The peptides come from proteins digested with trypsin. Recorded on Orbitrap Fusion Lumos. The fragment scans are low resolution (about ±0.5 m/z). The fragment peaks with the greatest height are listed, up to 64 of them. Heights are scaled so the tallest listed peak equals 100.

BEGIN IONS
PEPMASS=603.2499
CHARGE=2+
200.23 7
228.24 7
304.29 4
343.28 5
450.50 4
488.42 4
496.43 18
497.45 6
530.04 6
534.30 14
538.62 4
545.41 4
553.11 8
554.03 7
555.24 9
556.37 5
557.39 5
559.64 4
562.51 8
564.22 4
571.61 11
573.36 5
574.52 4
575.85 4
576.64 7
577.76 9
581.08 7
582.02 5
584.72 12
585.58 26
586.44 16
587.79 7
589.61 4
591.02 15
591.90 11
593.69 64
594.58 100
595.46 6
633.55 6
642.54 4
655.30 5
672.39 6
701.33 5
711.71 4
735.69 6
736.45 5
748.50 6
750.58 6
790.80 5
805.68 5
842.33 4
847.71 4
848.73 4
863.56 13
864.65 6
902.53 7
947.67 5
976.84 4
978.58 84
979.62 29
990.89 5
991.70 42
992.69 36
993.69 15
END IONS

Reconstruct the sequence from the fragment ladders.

The precursor ion at m/z 603.2499 carries charge 2+, so its neutral mass is 1204.485 Da.

y series read C-terminus first; origin at water plus a proton (19.018):
y2 304.29: +285.27 = a gap (could be E + R, or V + W, in either order)
y4 534.30: +230.01 = a gap (could be D + D, or E + T, or M + V, in either order)
y5 633.55: +99.25 = V
y6 748.50: +114.95 = D
y7 863.56: +115.06 = D
y8 978.58: +115.02 = D
Last y ion to whole peptide (MH+): 226.91 = a gap (could be A + R, or K/Q + V, or L/I + N, in either order)

Starting from a proton (1.007), the b series reads from the N-terminus:
b2 228.24: +227.23 = a gap (could be A + R, or K/Q + V, or L/I + N, in either order)
b3 343.28: +115.04 = D
b5 573.36: +230.08 = a gap (could be D + D, or E + T, or M + V, in either order)
b6 672.39: +99.03 = V
b8 902.53: +230.14 = a gap (could be D + D, or E + T, or M + V, in either order)
From: last b ion; to: whole peptide (MH+ - H2O); difference: 284.95 = a gap (could be E + R, or V + W, in either order)

Result: [227.23]DDDV[230.14][285.27], incomplete where a mass is shown.

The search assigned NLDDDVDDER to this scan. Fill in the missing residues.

NL weighs 227.127, for the gap of 227.23.
DD weighs 230.054, for the gap of 230.14.
ER weighs 285.144, for the gap of 285.27.
The peptide's calculated mass is 1204.484 Da.

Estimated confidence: 99%
Peak annotations: 200.23 a2, 228.24 b2, 304.29 y2, 343.28 b3, 534.30 y4, 555.24 b5-H2O, 573.36 b5, 594.58 p-H2O 2+, 633.55 y5, 672.39 b6, 748.50 y6, 863.56 y7, 864.65 y7 13C, 902.53 b8, 978.58 y8, 979.62 y8 13C